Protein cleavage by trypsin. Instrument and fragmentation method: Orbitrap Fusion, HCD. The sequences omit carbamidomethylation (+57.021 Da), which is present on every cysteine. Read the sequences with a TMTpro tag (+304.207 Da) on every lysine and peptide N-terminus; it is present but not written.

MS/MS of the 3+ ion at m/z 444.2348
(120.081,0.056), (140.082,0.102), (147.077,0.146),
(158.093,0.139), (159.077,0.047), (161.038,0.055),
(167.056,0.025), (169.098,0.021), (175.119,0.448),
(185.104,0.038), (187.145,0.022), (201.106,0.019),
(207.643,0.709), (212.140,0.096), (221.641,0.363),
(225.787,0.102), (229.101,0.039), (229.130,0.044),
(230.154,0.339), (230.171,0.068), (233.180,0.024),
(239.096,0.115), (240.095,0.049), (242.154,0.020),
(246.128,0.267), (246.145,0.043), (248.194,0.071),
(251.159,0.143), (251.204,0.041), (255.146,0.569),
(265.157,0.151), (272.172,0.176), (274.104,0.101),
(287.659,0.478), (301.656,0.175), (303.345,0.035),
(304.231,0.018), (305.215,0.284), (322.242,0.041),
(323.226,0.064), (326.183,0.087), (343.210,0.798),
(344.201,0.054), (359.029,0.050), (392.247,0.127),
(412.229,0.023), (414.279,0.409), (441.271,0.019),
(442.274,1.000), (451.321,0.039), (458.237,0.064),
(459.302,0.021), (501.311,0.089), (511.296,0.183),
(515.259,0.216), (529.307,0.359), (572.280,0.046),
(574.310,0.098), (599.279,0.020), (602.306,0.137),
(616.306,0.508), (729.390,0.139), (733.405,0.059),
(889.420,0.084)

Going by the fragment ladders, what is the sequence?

The precursor ion at m/z 444.2348 carries charge 3+, so its neutral mass is 1329.683 Da.

With water plus a proton (19.018) as the starting point, the y ladder from the C-terminus reads:
y1 175.119: +156.101 = R
y2 272.172: +97.053 = P
y3 343.210: +71.038 = A
y4 458.237: +115.027 = D
y5 515.259: +57.022 = G
y6 616.306: +101.047 = T
y7 729.390: +113.084 = L/I
y8 889.420: +160.030 = C(+57.02)
Last y ion to MH+: 441.27 = H with the terminal +304.21

Reading the b ions from the N-terminus, with a proton (1.007) as the start:
b1 442.274: +441.267 = H with the terminal +304.21
b2 602.306: +160.032 = C(+57.02)

The matching sequence is HCITGDAPR, which has a calculated mass of 1329.678 Da. Caveat: nothing in these steps tells L from I.

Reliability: 99%
Assignments: 175.119 y1; 272.172 y2; 343.210 y3; 458.237 y4; 515.259 y5; 616.306 y6; 729.390 y7; 889.420 y8; 442.274 b1; 221.641 b1++; 602.306 b2; 301.656 b2++; 158.093 y1-NH3; 255.146 y2-NH3; 326.183 y3-NH3; 599.279 y6-NH3; 414.279 a1; 574.310 a2; 159.077 TG internal; 169.098 AP internal; 274.104 TGD internal; 305.215 cleaved tag